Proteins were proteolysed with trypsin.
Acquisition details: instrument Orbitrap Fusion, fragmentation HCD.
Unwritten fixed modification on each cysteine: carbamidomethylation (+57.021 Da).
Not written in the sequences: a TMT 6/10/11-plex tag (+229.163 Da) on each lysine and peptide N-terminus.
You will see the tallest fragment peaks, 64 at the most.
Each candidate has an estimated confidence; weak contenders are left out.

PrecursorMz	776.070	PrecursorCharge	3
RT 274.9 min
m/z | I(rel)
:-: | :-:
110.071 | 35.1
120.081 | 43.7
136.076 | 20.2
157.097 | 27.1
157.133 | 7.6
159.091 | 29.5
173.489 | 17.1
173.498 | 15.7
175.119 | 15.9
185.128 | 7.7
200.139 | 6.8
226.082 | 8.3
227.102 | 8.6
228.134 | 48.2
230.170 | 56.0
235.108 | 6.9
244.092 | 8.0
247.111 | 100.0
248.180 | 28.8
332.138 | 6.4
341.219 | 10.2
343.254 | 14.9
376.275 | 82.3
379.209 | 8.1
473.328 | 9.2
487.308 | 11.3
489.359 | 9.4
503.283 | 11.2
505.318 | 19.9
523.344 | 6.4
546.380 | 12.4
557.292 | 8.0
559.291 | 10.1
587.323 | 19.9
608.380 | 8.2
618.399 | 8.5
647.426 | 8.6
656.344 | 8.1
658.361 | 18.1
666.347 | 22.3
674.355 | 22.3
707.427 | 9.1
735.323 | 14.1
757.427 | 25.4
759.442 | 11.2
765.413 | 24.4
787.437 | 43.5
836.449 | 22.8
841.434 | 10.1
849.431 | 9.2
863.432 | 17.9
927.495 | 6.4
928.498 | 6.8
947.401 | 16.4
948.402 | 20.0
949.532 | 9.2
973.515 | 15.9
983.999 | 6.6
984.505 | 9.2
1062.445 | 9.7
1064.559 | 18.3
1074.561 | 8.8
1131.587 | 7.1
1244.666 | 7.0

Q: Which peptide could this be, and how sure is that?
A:
#1 LEDSLWTGLTDQHIQIPM (confidence 99%)

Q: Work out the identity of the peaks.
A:
ion	m/z
Imm-H	110.071
Imm-W	159.091
tag ion	230.170
y2	247.111
b1	343.254
int(QHI)	379.209
b3	587.323
b4-H2O	656.344
b4	674.355
a5	759.442
b5	787.437
y7-NH3	849.431
b13++	863.432
b6	973.515
b15++	983.999
b15++ 13C	984.505
b7	1074.561
b8	1131.587
b9	1244.666

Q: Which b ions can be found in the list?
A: b1, b3, b4, b5, b6, b7, b8, b9, b13 and b15.

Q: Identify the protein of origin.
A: Acetyl-CoA acyltransferase 2 (ACAA2, A0A8D0NUH5), residues 144 to 161.

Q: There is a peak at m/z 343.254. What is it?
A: Assignment for m/z 343.254: b1, i.e. the first residue (L), charge 1+.